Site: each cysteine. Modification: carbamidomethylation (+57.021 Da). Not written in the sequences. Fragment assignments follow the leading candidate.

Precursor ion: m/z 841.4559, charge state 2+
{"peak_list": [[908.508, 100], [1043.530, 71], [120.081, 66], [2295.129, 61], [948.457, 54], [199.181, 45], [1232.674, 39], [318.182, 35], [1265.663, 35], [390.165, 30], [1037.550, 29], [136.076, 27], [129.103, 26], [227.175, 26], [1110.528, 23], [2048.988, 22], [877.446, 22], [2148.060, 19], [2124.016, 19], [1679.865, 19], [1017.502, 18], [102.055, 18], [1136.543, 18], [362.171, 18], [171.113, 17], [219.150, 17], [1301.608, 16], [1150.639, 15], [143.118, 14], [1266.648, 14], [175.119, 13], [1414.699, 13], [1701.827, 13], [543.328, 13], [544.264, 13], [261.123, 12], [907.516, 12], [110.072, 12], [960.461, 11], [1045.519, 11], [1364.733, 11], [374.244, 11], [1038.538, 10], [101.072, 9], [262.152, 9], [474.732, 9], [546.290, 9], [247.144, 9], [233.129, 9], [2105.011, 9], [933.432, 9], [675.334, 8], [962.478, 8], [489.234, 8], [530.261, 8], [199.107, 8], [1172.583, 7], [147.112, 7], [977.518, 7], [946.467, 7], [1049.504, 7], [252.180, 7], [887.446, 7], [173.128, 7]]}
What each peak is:
  102.055 immonium E
  120.081 immonium F
  143.118 a(2)
  171.113 b(2)
  318.182 b(3)
  362.171 int(FVD)
  908.508 y(8)
  1037.550 y(9)
  1150.639 y(10)
  1265.663 y(11)
  1364.733 y(12)
Likeliest peptide: AVFVDLEPAVIDEVR[+10.0083]
Assignment confidence: probable, 90%
Other possibilities: none close
Mods: a heavy SILAC label on R15
Theoretical neutral mass: 1680.8962 Da
Precursor mass error: +0.6 ppm
Share of listed intensity explained: 28%
Bonds covered: 6 of 14
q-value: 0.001
Source protein: Tubulin alpha chain (TUB5A, A0A8V1ACK7)
Protein positions: 114-128
Precursor neutral mass: 1680.897 Da
Order not shown by the fragments: A1-V2, P8-R15

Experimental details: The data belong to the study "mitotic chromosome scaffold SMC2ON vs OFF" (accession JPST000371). The sample analysed here came from Gallus gallus. Mitotic chromosome scaffolds isolated from SILAC-labelled cells with SMC2 on or off, mixed, digested and analysed by LC-MS/MS with HCD on an LTQ Orbitrap Velos. Recorded for this sample: material: mitotic chromosome scaffold; silac mix: SMC2 on versus SMC2 off. Peptides were generated by digestion with trypsin. Spectra were acquired on LTQ Orbitrap Velos.